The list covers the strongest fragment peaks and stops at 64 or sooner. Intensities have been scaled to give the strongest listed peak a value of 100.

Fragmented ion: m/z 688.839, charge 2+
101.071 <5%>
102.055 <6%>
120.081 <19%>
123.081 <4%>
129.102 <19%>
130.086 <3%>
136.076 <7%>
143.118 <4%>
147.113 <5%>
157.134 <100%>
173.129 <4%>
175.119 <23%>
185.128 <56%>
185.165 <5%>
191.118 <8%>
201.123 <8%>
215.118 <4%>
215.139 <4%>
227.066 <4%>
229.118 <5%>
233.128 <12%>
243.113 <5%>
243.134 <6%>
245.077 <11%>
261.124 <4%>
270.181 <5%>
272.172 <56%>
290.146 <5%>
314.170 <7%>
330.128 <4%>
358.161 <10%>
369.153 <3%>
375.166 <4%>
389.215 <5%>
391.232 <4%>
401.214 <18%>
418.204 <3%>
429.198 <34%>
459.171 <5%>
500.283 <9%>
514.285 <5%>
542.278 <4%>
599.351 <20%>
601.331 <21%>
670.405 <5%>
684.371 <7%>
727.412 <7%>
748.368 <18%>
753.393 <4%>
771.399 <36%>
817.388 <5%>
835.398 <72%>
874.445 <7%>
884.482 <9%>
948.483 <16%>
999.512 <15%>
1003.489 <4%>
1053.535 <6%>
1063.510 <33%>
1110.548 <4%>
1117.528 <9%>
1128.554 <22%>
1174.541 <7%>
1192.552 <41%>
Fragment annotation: y1 at 175.119, y2 at 272.172, y3 at 401.214, y4 at 500.283, y5 at 601.331, y6 at 748.368, y7 at 835.398, y7²⁺ at 418.204, y8 at 948.483, y9 at 1063.510, y10 at 1192.552, b2 at 185.128, b3 at 314.170, b4 at 429.198, b5 at 542.278, y6-CH4SO at 684.371, y7-CH4SO at 771.399, y7-H2O at 817.388, y8-CH4SO at 884.482, y9-CH4SO at 999.512, y10-CH4SO at 1128.554, y10-H2O at 1174.541, a2 at 157.134, a5 at 514.285, int(IS-CO) at 173.129, int(IS) at 201.123, int(IE-CO) at 215.139, int(ED-H2O) at 227.066, int(DI) at 229.118, int(IE) at 243.134, int(ED) at 245.077, int(IED) at 358.161, immonium E at 102.055
Assignment: AIEDISM(+15.99)TVEPR
Confidence: almost certain
Theoretical neutral mass: 1375.6653 Da
Share of listed intensity explained: 77%
Bonds covered: 10 of 11
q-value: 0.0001
Source protein: Phosphate ABC transporter ATP-binding protein (pstB, A0A2A2UNC4)
Taxon: Streptomyces albidoflavus
Observed mass: 1375.663 Da
Residues the ladder does not order: A1-I2

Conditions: Enzyme: trypsin. For these measurements the instrument was Orbitrap Exploris 480 and fragmentation was done by HCD.